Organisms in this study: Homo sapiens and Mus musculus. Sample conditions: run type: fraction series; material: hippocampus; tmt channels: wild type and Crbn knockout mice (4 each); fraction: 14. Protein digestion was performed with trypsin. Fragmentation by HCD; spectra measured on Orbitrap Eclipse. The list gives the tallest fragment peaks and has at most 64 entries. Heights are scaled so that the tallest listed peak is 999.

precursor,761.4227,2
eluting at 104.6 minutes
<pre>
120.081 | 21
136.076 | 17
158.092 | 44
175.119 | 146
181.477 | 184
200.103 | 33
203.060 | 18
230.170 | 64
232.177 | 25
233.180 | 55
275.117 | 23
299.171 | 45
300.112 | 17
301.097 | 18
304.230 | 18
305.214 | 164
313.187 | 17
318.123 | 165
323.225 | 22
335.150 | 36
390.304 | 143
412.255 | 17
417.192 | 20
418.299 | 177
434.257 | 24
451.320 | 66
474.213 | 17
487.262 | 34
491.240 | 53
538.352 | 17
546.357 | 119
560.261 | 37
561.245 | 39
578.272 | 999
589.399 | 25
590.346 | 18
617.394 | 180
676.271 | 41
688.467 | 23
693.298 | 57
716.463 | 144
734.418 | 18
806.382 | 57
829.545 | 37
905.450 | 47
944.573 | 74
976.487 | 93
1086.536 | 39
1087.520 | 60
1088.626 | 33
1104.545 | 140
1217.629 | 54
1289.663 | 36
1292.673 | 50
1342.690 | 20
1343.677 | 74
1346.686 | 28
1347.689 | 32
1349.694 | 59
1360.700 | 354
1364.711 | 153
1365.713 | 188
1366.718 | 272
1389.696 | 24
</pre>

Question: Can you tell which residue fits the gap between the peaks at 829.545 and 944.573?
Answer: The step is 115.028; aspartate (D) has residue mass 115.027 and matches it.

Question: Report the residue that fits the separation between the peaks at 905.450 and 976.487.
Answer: The residue mass of alanine (A) is 71.037, which matches the gap of 71.037.

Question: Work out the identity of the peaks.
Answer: 175.119 -> y1 +R | 335.150 -> y2 +C(cam) | 491.240 -> y4 +GV | 578.272 -> y5 +S | 693.298 -> y6 +D | 806.382 -> y7 +I | 905.450 -> y8 +V | 976.487 -> y9 +A | 1104.545 -> y10 +Q | 418.299 -> b1 +(tmtpro)-I | 546.357 -> b2 +Q | 617.394 -> b3 +A | 716.463 -> b4 +V | 829.545 -> b5 +I | 944.573 -> b6 +D | 1088.626 -> b8 +SG | 158.092 -> y1-NH3 | 318.123 -> y2-NH3 | 417.192 -> y3-NH3 | 474.213 -> y4-NH3 | 560.261 -> y5-H2O | 561.245 -> y5-NH3 | 676.271 -> y6-NH3 | 1086.536 -> y10-H2O | 1087.520 -> y10-NH3 | 390.304 -> a1 | 589.399 -> a3 | 688.467 -> a4 | 200.103 -> int. QA | 299.171 -> int. QAV | 412.255 -> int. QAVI | 305.214 -> whole tag

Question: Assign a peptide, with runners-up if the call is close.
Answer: (tmtpro)-IQAVIDSGVC(cam)R
Certainty: 0.99

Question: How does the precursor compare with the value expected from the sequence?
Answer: Using the theoretical m/z of 761.4226, one obtains an error of +0.2 ppm.